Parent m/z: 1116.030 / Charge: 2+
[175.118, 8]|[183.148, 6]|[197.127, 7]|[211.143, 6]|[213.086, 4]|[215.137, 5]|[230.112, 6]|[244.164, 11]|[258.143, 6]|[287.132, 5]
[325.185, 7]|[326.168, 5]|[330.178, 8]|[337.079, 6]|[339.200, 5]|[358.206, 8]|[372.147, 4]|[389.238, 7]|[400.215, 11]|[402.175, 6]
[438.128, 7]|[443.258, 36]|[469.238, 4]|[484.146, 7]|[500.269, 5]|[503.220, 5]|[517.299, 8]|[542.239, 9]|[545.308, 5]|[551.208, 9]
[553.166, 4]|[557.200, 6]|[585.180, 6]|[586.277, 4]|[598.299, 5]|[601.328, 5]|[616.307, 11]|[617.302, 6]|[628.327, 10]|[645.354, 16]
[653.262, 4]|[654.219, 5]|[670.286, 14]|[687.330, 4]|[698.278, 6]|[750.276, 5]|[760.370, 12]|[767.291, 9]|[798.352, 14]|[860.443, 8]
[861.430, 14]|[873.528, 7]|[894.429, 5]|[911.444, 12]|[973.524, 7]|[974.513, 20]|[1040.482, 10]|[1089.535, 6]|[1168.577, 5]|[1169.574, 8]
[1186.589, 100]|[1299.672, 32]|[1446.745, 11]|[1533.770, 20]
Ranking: {"LTQGC(triox)FSFLPDLTDQQIEK": "90%"}
Bond coverage: 14 of 18; Protein: Multifunctional fusion protein (rbcS, Q9TK51); Species: Phaeodactylum tricornutum; Observed mass: 2230.045 Da
Assigned peaks:
| m/z | ion |
|---|---|
| 389.238 | y3 +IEK |
| 517.299 | y4 +Q |
| 645.354 | y5 +Q |
| 760.370 | y6 +D |
| 861.430 | y7 +T |
| 974.513 | y8 +L |
| 1089.535 | y9 +D |
| 1186.589 | y10 +P |
| 1299.672 | y11 +L |
| 1446.745 | y12 +F |
| 1533.770 | y13 +S |
| 215.137 | b2 +LT |
| 400.215 | b4 +QG |
| 551.208 | b5 +C(triox) |
| 698.278 | b6 +F |
| 258.143 | y2-H2O |
| 500.269 | y4-NH3 |
| 628.327 | y5-NH3 |
| 1168.577 | y10-H2O |
| 1169.574 | y10-NH3 |
| 197.127 | b2-H2O |
| 325.185 | b3-H2O |
| 326.168 | b3-NH3 |
| 767.291 | b7-H2O |
| 670.286 | a6 |
| 183.148 | int(LP-CO) |
| 211.143 | int(LP) |
| 213.086 | int(PD) |
| 230.112 | int(TQ) |
| 287.132 | int(TQG) |
| 337.079 | int(QGC(triox)) |
| 372.147 | int(DQQ) |
| 438.128 | int(TQGC(triox)) |
| 484.146 | int(QGC(triox)F) |
| 542.239 | int(PDLTD) |

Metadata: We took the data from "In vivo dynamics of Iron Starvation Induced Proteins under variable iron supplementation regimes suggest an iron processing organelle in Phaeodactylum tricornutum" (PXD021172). The sample was sourced from Phaeodactylum tricornutum. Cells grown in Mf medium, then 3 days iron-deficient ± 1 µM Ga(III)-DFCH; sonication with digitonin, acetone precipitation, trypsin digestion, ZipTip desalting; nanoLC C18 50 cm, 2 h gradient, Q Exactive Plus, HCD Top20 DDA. The sample: material: cells. Digestion of the proteins employed trypsin. The instrument was Q Exactive Plus.